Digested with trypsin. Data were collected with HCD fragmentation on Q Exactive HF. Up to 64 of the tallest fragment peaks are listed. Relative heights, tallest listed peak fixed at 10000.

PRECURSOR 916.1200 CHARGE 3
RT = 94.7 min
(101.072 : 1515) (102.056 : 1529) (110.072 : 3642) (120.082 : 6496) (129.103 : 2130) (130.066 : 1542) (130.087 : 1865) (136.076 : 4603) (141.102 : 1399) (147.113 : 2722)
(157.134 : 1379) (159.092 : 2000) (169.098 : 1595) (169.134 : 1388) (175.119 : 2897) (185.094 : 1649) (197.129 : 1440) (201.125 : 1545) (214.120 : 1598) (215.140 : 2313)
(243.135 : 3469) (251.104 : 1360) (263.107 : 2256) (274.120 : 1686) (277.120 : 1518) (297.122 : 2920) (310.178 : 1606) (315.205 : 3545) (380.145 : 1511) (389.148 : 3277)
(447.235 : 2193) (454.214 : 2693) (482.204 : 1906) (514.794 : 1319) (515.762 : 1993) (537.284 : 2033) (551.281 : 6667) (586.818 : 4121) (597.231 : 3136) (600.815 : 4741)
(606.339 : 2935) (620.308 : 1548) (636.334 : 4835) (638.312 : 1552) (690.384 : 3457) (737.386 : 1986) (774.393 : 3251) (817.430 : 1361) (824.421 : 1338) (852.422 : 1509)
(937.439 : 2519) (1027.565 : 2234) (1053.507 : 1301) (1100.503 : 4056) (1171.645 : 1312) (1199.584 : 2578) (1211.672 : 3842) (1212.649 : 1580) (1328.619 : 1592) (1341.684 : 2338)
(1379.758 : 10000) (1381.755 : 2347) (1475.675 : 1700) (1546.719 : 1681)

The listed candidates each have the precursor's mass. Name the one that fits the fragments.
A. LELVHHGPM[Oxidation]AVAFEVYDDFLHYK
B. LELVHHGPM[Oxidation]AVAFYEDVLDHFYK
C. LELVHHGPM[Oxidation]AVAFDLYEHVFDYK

Candidate A.

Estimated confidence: high, 99%
Ions assigned:
147.113: y1
310.178: y2
447.235: y3
937.439: y7
1100.503: y8
1199.584: y9
1328.619: y10
1475.675: y11
1546.719: y12
243.135: b2
515.762: b9 2+
551.281: b10 2+
600.815: b11 2+
636.334: b12 2+
774.393: b14 2+
129.103: y1-H2O
130.087: y1-NH3
215.140: a2
102.056: E immonium
110.072: H immonium
120.082: F immonium
136.076: Y immonium